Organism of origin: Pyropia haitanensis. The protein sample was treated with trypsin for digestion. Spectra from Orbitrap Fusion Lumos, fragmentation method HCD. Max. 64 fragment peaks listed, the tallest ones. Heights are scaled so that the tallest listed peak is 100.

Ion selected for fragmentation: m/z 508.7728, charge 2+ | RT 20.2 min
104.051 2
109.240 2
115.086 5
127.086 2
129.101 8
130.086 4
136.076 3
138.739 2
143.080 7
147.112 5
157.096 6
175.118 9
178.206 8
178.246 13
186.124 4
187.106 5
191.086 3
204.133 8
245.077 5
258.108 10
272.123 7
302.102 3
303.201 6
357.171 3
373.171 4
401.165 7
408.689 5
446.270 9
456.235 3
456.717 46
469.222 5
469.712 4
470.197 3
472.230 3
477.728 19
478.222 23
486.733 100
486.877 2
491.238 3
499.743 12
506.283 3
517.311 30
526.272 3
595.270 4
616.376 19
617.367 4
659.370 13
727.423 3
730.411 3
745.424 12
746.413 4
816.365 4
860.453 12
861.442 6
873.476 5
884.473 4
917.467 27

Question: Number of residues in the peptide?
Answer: Its length is 10 residues.

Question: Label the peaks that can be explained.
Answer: 175.118 (y1 +R) | 446.270 (y4 +SAL) | 517.311 (y5 +A) | 616.376 (y6 +V) | 745.424 (y7 +E) | 860.453 (y8 +D) | 917.467 (y9 +G) | 157.096 (b2 +VG) | 272.123 (b3 +D) | 401.165 (b4 +E) | 129.101 (a2) | 373.171 (a4)

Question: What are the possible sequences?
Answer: VGDEVASALR
Conf.: 0.99

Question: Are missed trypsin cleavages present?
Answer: There are none.

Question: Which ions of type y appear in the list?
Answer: y1, y4, y5, y6, y7, y8 and y9.

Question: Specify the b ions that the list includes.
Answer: b2, b3 and b4.